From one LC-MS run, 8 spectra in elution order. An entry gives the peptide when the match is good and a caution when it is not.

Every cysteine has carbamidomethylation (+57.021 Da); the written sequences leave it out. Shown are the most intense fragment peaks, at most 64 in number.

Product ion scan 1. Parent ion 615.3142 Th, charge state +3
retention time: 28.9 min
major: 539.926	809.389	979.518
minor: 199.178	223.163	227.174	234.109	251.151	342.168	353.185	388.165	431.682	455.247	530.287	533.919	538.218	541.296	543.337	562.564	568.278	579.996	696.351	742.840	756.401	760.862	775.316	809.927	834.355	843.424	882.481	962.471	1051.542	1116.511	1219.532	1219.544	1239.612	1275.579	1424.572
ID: LIPEDGPAAHSPEQVQR (good, 90%)
Elemental formula: C79H126N24O27 | Intensity explained: 59% | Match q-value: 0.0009 | Neutral mass: 1842.921 Da | Order taken from the database: E4-A8, A9-H10, P12-R17
Labelled peaks:
  199.178 a2
  227.174 b2
  539.926 y15 3+
  756.401 y6
  760.862 y14 2+
  809.389 y15 2+
  843.424 y7
  962.471 y8-H2O
  1051.542 y9

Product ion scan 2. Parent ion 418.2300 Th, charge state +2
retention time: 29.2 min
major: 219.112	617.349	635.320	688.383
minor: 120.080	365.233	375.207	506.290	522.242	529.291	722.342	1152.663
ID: FAELVEK (good, 90%)
Elemental formula: C39H62N8O12 | Intensity explained: 64% | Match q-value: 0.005 | Neutral mass: 834.445 Da | Order taken from the database: E3-K7
Labelled peaks:
  120.080 F immonium
  219.112 b2
  617.349 y5
  688.383 y6

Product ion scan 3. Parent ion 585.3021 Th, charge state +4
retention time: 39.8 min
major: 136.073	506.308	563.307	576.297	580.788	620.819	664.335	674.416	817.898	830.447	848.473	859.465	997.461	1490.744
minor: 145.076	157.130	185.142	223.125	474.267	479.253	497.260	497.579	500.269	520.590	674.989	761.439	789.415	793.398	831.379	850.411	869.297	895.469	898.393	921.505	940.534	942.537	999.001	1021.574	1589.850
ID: ALLHAPTGSYSDGQEHSISLVR (good, 90%)
Elemental formula: C101H160N30O34 | Intensity explained: 57% | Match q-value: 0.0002 | Neutral mass: 2337.179 Da | Order taken from the database: A1-A5, P6-T7, G13-Q14, E15-H16, S17-R22
Labelled peaks:
  497.260 b10-H2O 2+
  497.579 y13 3+
  506.308 b5
  563.307 y10 2+
  580.788 parent-H2O 4+
  620.819 y11 2+
  664.335 y12 2+
  674.416 y6
  761.439 b8
  817.898 y15 2+
  830.447 b9-H2O
  848.473 b9
  940.534 y8
  1490.744 y13

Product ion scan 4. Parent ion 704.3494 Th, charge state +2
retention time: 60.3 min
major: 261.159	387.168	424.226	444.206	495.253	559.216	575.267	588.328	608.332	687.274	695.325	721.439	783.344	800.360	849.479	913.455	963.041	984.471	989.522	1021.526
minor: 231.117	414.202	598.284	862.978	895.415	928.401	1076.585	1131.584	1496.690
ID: (pyro)-QFQGDQLLAYGGK (firm, 99%)
Elemental formula: C64H94N16O20 | Intensity explained: 80% | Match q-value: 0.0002 | Neutral mass: 1406.684 Da | Order taken from the database: Q1-Q3, G4-D5, G11-K13
Labelled peaks:
  231.117 a2
  261.159 y3
  387.168 b3
  414.202 internal GDQL
  424.226 y4
  495.253 y5
  559.216 b5
  608.332 y6
  687.274 b6
  721.439 y7
  783.344 b7-NH3
  800.360 b7
  849.479 y8
  895.415 b8-H2O
  913.455 b8
  984.471 b9
  1021.526 y10
  1131.584 y11-H2O

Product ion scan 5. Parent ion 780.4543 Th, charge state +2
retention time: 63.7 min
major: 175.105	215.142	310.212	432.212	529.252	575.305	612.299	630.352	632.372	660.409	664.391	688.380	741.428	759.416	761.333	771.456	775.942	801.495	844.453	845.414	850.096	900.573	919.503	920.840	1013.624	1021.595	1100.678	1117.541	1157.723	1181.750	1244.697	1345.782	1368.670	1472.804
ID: TLTSGSLVLLTLDAR (good, 90%)
Elemental formula: C68H122N18O23 | Intensity explained: 54% | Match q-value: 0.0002 | Neutral mass: 1558.894 Da | Order taken from the database: T1-L2, S4-G5, L7-V8, T11-R15
Labelled peaks:
  215.142 b2
  529.252 b6-H2O
  575.305 y5
  664.391 y13-H2O 2+
  741.428 b8-H2O
  759.416 b8
  771.456 parent-H2O 2+
  801.495 y7
  1013.624 y9
  1100.678 y10
  1244.697 y12
  1345.782 y13

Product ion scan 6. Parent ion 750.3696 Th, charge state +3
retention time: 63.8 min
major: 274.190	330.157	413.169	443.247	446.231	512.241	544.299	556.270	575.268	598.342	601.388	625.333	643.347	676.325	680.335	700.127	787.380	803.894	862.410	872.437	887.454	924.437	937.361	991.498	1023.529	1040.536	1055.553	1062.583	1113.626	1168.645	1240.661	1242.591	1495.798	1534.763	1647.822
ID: ASDTTVSLPDLLSSWEEDRK (good, 90%)
Elemental formula: C96H153N25O37 | Intensity explained: 25% | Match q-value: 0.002 | Neutral mass: 2248.087 Da | Order taken from the database: A1-T5, S7-P9, D10-S14, E16-K20
Labelled peaks:
  330.157 y5-NH3 2+
  575.268 b6
  676.325 y5
  680.335 y11-H2O 2+
  862.410 y6
  872.437 b9
  887.454 y15 2+

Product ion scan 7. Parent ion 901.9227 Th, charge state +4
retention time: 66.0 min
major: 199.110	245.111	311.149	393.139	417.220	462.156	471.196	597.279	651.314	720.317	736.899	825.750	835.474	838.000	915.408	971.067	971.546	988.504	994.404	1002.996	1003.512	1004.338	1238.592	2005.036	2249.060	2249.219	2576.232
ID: NDYSYWLSTPEPM(ox)PMSM(ox)APISGDNIRPFISR (speculative, 35%); NDYSYWLSTPEPM(ox)PM(ox)SMAPISGDNIRPFISR (speculative, 25%)
Neutral mass: 3603.662 Da
Labelled peaks (top candidate):
  393.139 b3
  462.156 b4-H2O
  1002.996 y18 2+
  2005.036 y18
  2249.060 y20
  2576.232 y23

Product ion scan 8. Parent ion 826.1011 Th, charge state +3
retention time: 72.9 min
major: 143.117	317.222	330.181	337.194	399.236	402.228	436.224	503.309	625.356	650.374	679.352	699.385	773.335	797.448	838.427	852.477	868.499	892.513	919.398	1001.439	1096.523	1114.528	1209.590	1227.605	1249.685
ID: GIETGAEDIDILPNGLAFFSVGLK (good, 90%)
Elemental formula: C113H178N26O36 | Intensity explained: 72% | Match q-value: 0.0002 | Neutral mass: 2475.281 Da | Order taken from the database: G1-D8, I9-D10, P13-L16, S20-V21, G22-K24
Labelled peaks:
  143.117 a2
  317.222 y3
  399.236 y7 2+
  503.309 y5
  625.356 y12 2+
  773.335 b8
  797.448 y7
  852.477 y16 2+
  868.499 y8
  1001.439 b10
  1096.523 b11-H2O
  1114.528 b11
  1209.590 b12-H2O
  1227.605 b12
  1249.685 y12

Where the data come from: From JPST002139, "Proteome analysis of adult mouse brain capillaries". Sample species: Mus musculus. Brain capillary fractions isolated from single mouse brains and whole brain lysates; trypsin digestion with phase transfer surfactant; nanoLC on TripleTOF, information-dependent acquisition (IDA) and DIA/SWATH for quantification. Recorded for this sample: time: adult. The enzyme used for digestion was trypsin. These spectra were measured on TripleTOF 5600.